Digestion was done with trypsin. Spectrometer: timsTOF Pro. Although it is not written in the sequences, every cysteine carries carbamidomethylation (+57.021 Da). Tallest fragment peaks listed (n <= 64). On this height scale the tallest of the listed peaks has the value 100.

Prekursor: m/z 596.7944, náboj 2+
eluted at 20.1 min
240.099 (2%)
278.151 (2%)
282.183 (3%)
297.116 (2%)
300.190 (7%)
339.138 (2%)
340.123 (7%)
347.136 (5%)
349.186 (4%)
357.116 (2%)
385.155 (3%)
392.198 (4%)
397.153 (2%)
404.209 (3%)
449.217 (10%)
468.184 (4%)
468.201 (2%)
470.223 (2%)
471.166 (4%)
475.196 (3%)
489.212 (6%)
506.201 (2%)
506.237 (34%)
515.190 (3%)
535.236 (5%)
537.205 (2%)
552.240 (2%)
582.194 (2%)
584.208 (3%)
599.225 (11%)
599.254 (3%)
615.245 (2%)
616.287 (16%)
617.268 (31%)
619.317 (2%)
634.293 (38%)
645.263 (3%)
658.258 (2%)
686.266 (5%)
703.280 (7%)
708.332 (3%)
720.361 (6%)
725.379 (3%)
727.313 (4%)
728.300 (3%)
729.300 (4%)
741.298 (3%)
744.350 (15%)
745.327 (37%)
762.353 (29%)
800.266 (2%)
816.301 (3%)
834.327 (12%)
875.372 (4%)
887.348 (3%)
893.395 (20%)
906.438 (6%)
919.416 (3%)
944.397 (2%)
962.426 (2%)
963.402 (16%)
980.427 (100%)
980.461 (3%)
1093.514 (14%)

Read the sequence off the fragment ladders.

Precursor m/z 596.7944 at 2+ works out to 1191.574 Da neutral mass.

y-ion series, C-terminus onward, starting at 19.018 (water plus a proton):
y2 278.151: +259.133 = perhaps K + M (order unknown)
y3 392.198: +114.047 = N
y4 449.217: +57.019 = G
y5 506.237: +57.020 = G
y6 634.293: +128.056 = Q
y7 762.353: +128.060 = Q
y8 893.395: +131.042 = M
y9 980.427: +87.032 = S
y10 1093.514: +113.087 = L/I
Intact peptide (MH+) less the final y ion: 99.07 = V

Together the steps give VLSMQQGGN[259.133 Da], with each open stretch written as its mass. Read L as L or I.

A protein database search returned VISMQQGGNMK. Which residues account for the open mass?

- MK: calculated 259.135, observed 259.133
Whole peptide: calculated 1191.574 Da, measured 1191.574.

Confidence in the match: near certain, 99%
Fragment assignments:
y9	980.427
y6	634.293
y7-17	745.327
y5	506.237
y6-17	617.268
y7	762.353
y8	893.395
y9-17	963.402
y10	1093.514
y4	449.217
b3	300.190
y5-17	489.212
internal SMQ	347.136
y3	392.198
b3-18	282.183
internal SMQQ	475.196
y9-18	962.426
y2	278.151